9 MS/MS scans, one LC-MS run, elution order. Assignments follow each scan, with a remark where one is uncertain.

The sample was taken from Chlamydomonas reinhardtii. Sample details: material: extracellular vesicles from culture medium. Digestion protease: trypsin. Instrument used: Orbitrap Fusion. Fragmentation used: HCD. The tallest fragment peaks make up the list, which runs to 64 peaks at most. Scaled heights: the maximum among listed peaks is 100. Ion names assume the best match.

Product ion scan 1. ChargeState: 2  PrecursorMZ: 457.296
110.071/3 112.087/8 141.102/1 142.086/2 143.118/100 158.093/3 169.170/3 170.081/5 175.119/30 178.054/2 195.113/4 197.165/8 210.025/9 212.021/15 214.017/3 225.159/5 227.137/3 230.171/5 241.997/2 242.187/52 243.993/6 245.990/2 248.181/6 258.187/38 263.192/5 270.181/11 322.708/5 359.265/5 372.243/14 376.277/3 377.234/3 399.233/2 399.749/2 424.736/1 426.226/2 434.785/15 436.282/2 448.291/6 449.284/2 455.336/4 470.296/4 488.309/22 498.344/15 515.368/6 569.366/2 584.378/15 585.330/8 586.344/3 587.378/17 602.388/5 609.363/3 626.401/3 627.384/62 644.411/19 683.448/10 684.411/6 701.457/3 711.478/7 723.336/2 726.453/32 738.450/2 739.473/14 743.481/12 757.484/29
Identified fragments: no ion series assigned
Matches: unknown
Observed mass: 912.577 Da

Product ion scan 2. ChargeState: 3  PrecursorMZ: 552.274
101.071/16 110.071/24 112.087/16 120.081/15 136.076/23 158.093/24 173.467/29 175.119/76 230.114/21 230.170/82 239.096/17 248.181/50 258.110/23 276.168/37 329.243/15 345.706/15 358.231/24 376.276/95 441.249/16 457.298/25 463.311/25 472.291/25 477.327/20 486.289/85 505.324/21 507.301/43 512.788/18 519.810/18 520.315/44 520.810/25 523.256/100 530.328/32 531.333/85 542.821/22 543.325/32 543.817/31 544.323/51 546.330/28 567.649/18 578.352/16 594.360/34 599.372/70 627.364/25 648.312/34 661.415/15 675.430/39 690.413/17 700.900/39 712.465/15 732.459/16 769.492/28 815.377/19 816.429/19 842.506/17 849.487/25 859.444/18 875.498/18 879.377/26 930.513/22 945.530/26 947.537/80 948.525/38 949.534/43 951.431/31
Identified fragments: b2 at 486.29, intact tag at 230.17, y1 at 175.12, b3 at 599.37, y2 at 276.17, b5 at 769.49, y1-NH3 at 158.09, b1 at 358.23, imm R-NH3 at 112.09, imm Q at 101.07, b4 at 712.47
Matches:
* [+229.1629]-QQLLGSM[+15.9949]NM[+15.9949]DTR - 70%
* another sequence or form - 30%
Observed mass: 1653.800 Da

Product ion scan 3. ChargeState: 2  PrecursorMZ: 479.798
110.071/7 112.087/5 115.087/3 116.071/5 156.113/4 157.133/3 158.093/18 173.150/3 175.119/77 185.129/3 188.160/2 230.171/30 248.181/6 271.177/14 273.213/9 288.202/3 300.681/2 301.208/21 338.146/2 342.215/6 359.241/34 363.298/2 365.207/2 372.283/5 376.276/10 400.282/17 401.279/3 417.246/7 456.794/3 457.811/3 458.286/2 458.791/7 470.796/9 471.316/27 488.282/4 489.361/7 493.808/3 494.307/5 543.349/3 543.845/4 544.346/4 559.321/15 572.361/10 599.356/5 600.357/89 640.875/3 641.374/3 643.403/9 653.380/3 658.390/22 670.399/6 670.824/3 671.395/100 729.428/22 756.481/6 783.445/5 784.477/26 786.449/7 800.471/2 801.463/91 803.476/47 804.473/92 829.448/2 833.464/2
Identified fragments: b5 at 671.40, b4 at 600.36, y1 at 175.12, y3 at 359.24, intact tag at 230.17, b3 at 471.32, b6 at 784.48, y6 at 658.39, b1 at 301.21, y1-NH3 at 158.09, y5 at 559.32, y2-NH3 at 271.18, a4 at 572.36, a5 at 643.40, a1 at 273.21, p-H2O 2+ at 470.80, a6 at 756.48, y3-NH3 at 342.22, a2 at 372.28, imm R-NH3 at 112.09, y4 at 488.28, b5-H2O at 653.38, internal AL at 185.13, y2 at 288.20, internal AL-CO at 157.13
Matches:
* [+229.1629]-AVAEALR - 90%
PTMs: a TMT 6/10/11-plex tag on the N-terminus
Calculated mass: 957.5810 Da
Observed mass: 957.581 Da

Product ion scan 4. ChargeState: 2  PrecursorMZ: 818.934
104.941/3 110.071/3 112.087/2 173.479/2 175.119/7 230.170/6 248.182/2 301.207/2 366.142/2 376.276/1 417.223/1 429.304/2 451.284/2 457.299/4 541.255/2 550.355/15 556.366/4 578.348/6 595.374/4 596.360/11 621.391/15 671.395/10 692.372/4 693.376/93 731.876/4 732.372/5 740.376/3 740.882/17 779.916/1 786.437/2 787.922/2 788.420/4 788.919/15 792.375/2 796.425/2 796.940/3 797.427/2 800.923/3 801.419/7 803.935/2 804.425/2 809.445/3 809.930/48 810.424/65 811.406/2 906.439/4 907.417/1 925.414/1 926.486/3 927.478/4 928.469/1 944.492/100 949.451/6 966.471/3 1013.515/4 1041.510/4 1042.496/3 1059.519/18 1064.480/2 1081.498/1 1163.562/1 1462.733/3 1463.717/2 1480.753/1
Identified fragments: no ion series assigned
Matches: no confident match
Observed mass: 1635.853 Da

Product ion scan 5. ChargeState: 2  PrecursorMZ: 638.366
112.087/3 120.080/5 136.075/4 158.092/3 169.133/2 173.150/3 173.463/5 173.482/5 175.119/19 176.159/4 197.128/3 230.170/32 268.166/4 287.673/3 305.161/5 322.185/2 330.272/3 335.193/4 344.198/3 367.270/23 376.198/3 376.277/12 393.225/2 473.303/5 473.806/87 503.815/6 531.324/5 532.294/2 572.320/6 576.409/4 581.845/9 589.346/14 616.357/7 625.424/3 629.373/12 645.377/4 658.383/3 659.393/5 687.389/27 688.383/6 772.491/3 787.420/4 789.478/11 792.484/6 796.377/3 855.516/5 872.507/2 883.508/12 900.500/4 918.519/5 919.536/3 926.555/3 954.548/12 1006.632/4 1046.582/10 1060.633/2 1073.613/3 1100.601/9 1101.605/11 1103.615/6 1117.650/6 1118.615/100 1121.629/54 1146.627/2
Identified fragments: y6 2+ at 473.81, intact tag at 230.17, b4 at 687.39, y1 at 175.12, y5 at 589.35, b7 at 954.55, b6 at 883.51, b8 at 1101.61, y8 2+ at 581.85, y5-NH3 at 572.32, y2-NH3 at 305.16, a4 at 659.39, y7 2+ at 531.32, a6 at 855.52, imm F at 120.08, b4-H2O 2+ at 335.19, internal PVA at 268.17, b4 2+ at 344.20, y3-NH3 at 376.20, y1-NH3 at 158.09, a7 at 926.56, imm R-NH3 at 112.09, internal K[+229.1629]PVA at 625.42, y2 at 322.19, y3 at 393.23
Matches:
* [+42.0106]-ATDK[+229.1629]PVAFR - 90%
PTMs: acetylation on the N-terminus and a TMT 6/10/11-plex tag on K4
Calculated mass: 1274.7186 Da
Taxon: Chlamydomonas reinhardtii
Observed mass: 1274.717 Da

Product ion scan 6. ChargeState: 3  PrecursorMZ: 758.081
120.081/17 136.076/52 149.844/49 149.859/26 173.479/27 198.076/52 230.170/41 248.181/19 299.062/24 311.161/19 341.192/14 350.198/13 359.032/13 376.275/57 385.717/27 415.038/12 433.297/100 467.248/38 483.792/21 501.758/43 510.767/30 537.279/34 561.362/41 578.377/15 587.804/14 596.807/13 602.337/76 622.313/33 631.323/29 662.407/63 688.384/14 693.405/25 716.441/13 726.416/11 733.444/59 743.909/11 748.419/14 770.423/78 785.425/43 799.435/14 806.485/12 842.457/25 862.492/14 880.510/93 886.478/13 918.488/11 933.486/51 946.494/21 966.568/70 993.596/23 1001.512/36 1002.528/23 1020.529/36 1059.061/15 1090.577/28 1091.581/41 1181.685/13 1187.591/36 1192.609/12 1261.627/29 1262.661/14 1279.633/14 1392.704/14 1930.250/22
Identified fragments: y2 at 433.30, y6 at 880.51, b6 at 770.42, b4 at 602.34, y4 at 662.41, y5 at 733.44, y1 at 376.28, imm Y at 136.08, b7 at 933.49, intact tag at 230.17, y3 at 561.36, b8 at 1020.53, b11-H2O at 1261.63, y7 at 993.60, b8-H2O at 1002.53, imm F at 120.08, b12 at 1392.70, b11 at 1279.63, y6-H2O at 862.49, y15 2+ at 886.48, y9 at 1181.69, b10 at 1192.61
Matches:
* [+229.1629]-SSPTPAYSATSIFATQGK[+229.1629] - 99%
PTMs: a TMT 6/10/11-plex tag on the N-terminus and a TMT 6/10/11-plex tag on K18
Calculated mass: 2271.2153 Da
Taxon: Chlamydomonas reinhardtii
Observed mass: 2271.221 Da

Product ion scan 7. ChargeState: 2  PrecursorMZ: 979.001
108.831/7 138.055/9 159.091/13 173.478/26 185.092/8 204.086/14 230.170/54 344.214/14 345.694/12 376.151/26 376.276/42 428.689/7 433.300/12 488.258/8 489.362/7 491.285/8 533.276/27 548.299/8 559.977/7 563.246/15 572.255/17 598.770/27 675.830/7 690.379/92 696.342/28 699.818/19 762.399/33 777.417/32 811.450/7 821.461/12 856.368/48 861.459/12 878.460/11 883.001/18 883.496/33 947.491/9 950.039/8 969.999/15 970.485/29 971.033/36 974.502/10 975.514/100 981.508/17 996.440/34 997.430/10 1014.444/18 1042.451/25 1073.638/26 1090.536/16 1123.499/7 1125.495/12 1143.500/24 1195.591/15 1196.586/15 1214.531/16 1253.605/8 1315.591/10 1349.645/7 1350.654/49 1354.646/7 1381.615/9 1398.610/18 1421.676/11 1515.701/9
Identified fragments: intact tag at 230.17, y1 at 376.28, b5 at 762.40, p-NH3 2+ at 970.49, y11-H2O 2+ at 696.34, y7 at 981.51, p-H2O 2+ at 970.00, y9 iso1 at 1196.59, y9 at 1195.59, b1 at 344.21, y6 at 821.46, b6 at 861.46, b11 at 1381.62, b3 at 548.30, b2 at 491.29, y2 at 489.36
Matches:
* [+229.1629]-NFGVDVDC[+57.0215]GGMSIK[+229.1629] - 98%
PTMs: a TMT 6/10/11-plex tag on the N-terminus, carbamidomethylation on C8 and a TMT 6/10/11-plex tag on K14
Calculated mass: 1955.9851 Da
Taxon: Chlamydomonas reinhardtii
Observed mass: 1955.987 Da

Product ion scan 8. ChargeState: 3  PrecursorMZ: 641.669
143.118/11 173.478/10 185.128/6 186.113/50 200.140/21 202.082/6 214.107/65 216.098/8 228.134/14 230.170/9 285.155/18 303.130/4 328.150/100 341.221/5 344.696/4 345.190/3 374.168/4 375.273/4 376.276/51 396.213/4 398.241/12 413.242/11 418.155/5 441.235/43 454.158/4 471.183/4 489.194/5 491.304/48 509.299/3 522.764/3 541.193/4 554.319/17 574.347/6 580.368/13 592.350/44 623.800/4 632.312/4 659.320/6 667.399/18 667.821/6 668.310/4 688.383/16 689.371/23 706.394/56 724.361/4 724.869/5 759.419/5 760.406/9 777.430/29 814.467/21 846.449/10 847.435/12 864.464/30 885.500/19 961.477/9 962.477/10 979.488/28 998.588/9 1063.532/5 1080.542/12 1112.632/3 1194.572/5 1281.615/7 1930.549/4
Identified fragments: no ion series assigned
Matches: no reliable match
Observed mass: 1921.985 Da

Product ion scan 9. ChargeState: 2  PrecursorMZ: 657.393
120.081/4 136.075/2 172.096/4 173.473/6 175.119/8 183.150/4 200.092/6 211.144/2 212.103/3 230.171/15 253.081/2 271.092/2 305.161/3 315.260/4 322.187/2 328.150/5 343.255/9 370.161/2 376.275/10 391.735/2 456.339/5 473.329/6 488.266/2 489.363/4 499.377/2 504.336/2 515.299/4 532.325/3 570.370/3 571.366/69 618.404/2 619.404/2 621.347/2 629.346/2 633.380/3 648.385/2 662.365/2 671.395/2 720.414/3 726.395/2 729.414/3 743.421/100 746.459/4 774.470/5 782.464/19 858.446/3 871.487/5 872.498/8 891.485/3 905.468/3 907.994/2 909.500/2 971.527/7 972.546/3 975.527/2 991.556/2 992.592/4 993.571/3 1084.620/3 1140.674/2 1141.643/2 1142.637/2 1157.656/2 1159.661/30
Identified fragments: y6 at 743.42, b3 at 571.37, b5 at 782.46, intact tag at 230.17, b1 at 343.26, y1 at 175.12, y8 at 971.53, b2 at 456.34, imm F at 120.08, a1 at 315.26, b7 at 992.59, y4-NH3 at 515.30, internal PL-CO at 183.15, y7 at 858.45, y4 at 532.33, y2-NH3 at 305.16, internal PN at 212.10, y5-NH3 at 629.35, y6-NH3 at 726.40, y2 at 322.19, internal PL at 211.14, p-H2O 2+ at 648.39
Matches:
* [+229.1629]-LLDPNPLFR - 95%
PTMs: a TMT 6/10/11-plex tag on the N-terminus
Calculated mass: 1312.7706 Da
Taxon: Chlamydomonas reinhardtii
Observed mass: 1312.771 Da